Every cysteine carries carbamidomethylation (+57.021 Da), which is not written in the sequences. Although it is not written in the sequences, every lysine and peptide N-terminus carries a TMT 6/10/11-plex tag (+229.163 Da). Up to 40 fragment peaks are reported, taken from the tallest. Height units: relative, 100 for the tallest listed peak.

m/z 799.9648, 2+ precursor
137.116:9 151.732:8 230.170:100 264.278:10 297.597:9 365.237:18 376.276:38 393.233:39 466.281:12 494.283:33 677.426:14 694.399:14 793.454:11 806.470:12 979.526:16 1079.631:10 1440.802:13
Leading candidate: YTVTVEGMIK
How sure: 99%
Chemical formula: C67[13C]8H125N13[15N]2O20S
Monoisotopic mass: 1597.9155 Da
Matched intensity: 84%
Backbone bonds with an ion: 7 of 9
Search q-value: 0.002
Precursor neutral mass: 1597.915 Da
Order taken from the database: V3-T4, M8-I9
Ion assignments: whole tag = 230.170; a1 = 365.237; y1 = 376.276; b1 = 393.233; a2 = 466.281; b2 = 494.283; y4 = 677.426; b4 = 694.399; b5 = 793.454; y5 = 806.470; b7 = 979.526

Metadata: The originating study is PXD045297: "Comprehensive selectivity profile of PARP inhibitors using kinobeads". Taxon: Homo sapiens. The peptides come from proteins digested with trypsin.